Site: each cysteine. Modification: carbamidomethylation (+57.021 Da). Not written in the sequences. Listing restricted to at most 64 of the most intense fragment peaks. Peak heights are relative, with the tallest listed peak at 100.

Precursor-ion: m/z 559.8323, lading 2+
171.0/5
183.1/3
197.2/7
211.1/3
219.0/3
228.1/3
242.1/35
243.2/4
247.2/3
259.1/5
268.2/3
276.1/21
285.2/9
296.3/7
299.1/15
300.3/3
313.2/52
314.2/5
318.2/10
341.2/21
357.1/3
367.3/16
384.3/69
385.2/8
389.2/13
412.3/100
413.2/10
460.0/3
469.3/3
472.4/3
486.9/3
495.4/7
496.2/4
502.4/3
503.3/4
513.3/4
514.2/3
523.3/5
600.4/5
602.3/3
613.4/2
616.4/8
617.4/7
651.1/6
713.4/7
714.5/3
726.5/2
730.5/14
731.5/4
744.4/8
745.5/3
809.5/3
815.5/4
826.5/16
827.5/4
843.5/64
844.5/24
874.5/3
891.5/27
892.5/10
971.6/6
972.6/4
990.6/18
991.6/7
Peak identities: b7+ at 843.5; y7+ at 891.5; b7+ iso1 at 844.5; y2+ at 276.1; y8+ at 990.6; b7-NH3+ at 826.5; b6+ at 730.5; y3+ at 389.2; y7+ iso1 at 892.5; y6+ at 744.4; y8+ iso1 at 991.6; b6-NH3+ at 713.4; b8+ at 971.6; b5-NH3+ at 600.4; a7+ at 815.5; b7-NH3+ iso1 at 827.5; b6+ iso1 at 731.5; b4-NH3+ at 472.4; y6+ iso1 at 745.5; y4+ at 502.4; y7-NH3+ at 874.5; b2+ at 228.1; b6-NH3+ iso1 at 714.5; y6-H2O+ at 726.5; y5-NH3+ at 613.4
Best match: KVFNQLIKE
Chance of being right: 99%
Other candidates: nothing close
Modifications: none; Monoisotopic mass: 1117.6495 Da; Precursor mass error: +0.4 ppm; Share of listed intensity explained: 37%; Backbone bonds with an ion: 7 of 8; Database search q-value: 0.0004; Protein's organism: Schizosaccharomyces pombe; Measured neutral mass: 1117.650 Da; Order taken from the database: N4-Q5

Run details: The analysed material came from Schizosaccharomyces pombe OY26. Cells lysed in RIPA with protease inhibitors, short in-gel run on 4-12% Bis-Tris gel, reduction/alkylation, in-gel digestion (AspN or GluC, 16 h), C18 StageTip desalting; nanoLC C18 110 min gradient, Orbitrap Elite, top-20 CID in ion trap. Experimental condition: strain: oy26; material: whole cell lysate; extract: in-gel digest with GluC. Proteins were digested with Glu-C. Fragmentation: CID; instrument: LTQ Orbitrap Elite. The fragment scans are low resolution (about ±0.5 m/z).